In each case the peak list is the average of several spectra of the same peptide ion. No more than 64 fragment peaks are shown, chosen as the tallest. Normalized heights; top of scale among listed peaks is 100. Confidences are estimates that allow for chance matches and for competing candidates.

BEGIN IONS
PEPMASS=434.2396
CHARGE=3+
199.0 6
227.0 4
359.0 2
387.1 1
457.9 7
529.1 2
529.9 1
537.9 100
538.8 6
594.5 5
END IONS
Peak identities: 457.9 is y9 2+; 537.9 is y10 2+; 594.5 is y11 2+; 227.0 is b2; 199.0 is a2
Top candidate: LIC[Carbamidomethyl]GIERPSAGK
Est. probability: 90%
Mods: carbamidomethylation on C3 | Elemental formula: C55H97N17O17S | Theoretical neutral mass: 1299.6969 Da | Source protein: Cell division ATP-binding protein FtsE (ftsE, P0A9R7) | Location: 47-58 | Organism: Escherichia coli | Stretches of unproven order: G4-K12

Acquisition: Biological source: Escherichia coli. The experiment used CID for fragmentation. MS2 resolution: low (0.5 m/z tolerance).